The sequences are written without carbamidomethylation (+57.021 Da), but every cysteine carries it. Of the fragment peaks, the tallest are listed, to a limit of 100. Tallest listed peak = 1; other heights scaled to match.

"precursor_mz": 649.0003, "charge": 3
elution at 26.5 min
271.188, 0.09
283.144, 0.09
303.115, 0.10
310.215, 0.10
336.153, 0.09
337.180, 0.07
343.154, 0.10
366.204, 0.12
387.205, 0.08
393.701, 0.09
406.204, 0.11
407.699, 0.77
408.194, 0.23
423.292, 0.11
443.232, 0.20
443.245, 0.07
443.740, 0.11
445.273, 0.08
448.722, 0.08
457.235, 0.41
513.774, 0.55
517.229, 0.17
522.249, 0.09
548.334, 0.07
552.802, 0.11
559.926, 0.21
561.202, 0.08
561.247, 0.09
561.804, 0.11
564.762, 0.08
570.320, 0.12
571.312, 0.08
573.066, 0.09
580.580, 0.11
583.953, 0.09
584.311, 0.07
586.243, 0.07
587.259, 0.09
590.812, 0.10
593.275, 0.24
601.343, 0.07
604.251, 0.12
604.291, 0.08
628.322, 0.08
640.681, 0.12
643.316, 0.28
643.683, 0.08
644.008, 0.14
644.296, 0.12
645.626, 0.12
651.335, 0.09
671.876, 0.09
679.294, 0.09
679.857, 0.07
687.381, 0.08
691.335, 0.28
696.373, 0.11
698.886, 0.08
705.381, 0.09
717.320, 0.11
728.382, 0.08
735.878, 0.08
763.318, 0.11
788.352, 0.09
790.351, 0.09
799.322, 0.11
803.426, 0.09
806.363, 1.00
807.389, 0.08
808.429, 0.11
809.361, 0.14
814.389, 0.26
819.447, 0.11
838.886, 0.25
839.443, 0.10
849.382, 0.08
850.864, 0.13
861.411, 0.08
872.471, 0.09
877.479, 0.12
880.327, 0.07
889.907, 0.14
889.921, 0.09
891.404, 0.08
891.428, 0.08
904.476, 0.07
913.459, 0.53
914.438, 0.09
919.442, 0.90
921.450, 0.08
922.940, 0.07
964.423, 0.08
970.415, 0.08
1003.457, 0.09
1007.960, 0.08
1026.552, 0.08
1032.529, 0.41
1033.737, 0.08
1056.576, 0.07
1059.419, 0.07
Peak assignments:
  407.699 b(7)++
  423.292 int(PLVL)
  448.722 b(8)-NH3++
  457.235 b(8)++
  513.774 b(9)++
  517.229 b(4)+
  561.804 b(10)-NH3++
  570.320 b(10)++
  586.243 b(5)-H2O+
  604.251 b(5)+
  643.316 precursor-NH3+++
  691.335 y(6)+
  788.352 y(7)-H2O+
  806.363 y(7)+
  814.389 b(7)+
  891.428 b(16)-NH3++
  913.459 b(8)+
  919.442 y(8)+
  1026.552 b(9)+
  1032.529 y(9)+
Top candidate: NHQHSPLVLIDSQNNTK, good
Modifications: none; Elemental formula: C82H133N27O28; Theoretical neutral mass: 1943.9813 Da; Precursor error: -1.2 ppm; Share of listed intensity explained: 44%; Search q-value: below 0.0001; Protein: B-cell linker protein (BLNK, Q8WV28); Position in protein: 428-444; Taxon: Homo sapiens; Order not fixed by the main ion series: N1-H4, P6-L7, S12-K17

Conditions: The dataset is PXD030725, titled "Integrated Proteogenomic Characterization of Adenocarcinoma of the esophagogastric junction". The analysed material came from Homo sapiens. Proteomic and phosphoproteomic profiling of esophagogastric junction adenocarcinoma tumors and paired normal adjacent tissues from patients. The design supports tumor versus normal adjacent tissue comparisons and comparison of proteomic subtypes among tumors. Conditions of this sample: material: esophagogastric junction tissue. Digestion protease: trypsin. The mass spectrometer used for acquisition was autoflex.